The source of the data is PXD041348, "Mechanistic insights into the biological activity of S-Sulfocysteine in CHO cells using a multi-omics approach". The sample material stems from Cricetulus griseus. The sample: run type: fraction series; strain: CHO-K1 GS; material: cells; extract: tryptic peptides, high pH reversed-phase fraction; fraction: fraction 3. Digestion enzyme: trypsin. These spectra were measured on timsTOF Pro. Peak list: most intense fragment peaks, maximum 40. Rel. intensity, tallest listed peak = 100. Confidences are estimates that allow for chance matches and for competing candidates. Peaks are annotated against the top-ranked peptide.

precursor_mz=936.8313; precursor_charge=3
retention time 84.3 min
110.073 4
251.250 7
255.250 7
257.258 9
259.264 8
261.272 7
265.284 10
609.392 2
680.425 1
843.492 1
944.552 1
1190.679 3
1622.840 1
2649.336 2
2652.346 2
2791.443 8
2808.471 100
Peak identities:
609.392	y3+ +ASK[+304.2071]
680.425	y4+ +A
843.492	y5+ +Y
1190.679	y8+ +PLH
1622.840	y12+
944.552	b7+
2808.471	p+
110.073	imm. H
Matches:
1. [+304.2071]-GAQVNAVNQNGC[+57.0215]TPLHYAASK[+304.2071] (confidence 90%)
Theoretical neutral mass: 2807.4634 Da
Matched intensity: 65%
Bond coverage: 6 of 20
Order not fixed by the main ion series: G1-V7, N8-Q9, N10-T13, P14-H16, A19-K21